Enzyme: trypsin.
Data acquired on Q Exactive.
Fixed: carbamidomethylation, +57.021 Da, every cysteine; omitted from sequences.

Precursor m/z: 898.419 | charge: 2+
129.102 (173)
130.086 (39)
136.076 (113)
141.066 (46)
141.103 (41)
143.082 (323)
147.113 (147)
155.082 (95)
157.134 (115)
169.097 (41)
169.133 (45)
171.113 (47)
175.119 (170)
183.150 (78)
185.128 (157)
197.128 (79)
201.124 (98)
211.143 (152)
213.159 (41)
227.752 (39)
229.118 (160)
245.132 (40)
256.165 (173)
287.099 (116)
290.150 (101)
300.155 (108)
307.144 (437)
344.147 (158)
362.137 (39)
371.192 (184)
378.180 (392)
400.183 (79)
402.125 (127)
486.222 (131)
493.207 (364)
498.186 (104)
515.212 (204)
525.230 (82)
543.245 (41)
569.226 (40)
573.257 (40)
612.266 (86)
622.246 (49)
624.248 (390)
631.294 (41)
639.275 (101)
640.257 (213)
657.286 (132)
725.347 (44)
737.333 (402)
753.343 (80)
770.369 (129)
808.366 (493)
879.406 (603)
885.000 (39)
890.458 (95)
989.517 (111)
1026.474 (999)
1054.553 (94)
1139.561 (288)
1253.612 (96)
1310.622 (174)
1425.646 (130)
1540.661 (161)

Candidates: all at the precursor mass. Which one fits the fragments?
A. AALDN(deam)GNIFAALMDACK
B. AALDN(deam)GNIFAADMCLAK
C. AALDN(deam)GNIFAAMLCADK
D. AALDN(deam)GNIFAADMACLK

A = AALDN(deam)GNIFAALMDACK. Count the b and y ions that match: 21 for A, 17 for B, 18 for C and 17 for D.

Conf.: secure, 99%
Ions assigned:
147.11	y(1)
307.14	y(2)
378.18	y(3)
493.21	y(4)
624.25	y(5)
737.33	y(6)
808.37	y(7)
879.41	y(8)
1026.47	y(9)
1139.56	y(10)
1253.61	y(11)
1310.62	y(12)
1425.65	y(13)
1540.66	y(14)
143.08	b(2)
256.17	b(3)
371.19	b(4)
486.22	b(5)
543.25	b(6)
657.29	b(7)
770.37	b(8)
129.10	y(1)-H2O
130.09	y(1)-NH3
525.23	b(6)-H2O
639.28	b(7)-H2O
640.26	b(7)-NH3
753.34	b(8)-NH3
157.13	AL-CO internal
185.13	AL internal
201.12	LD-CO internal
229.12	LD internal
245.13	LM internal
287.10	N(deam)GN internal
290.15	FAA internal
300.16	ALD internal
344.15	LDN(deam) internal
400.18	N(deam)GNI internal
402.13	DN(deam)GN internal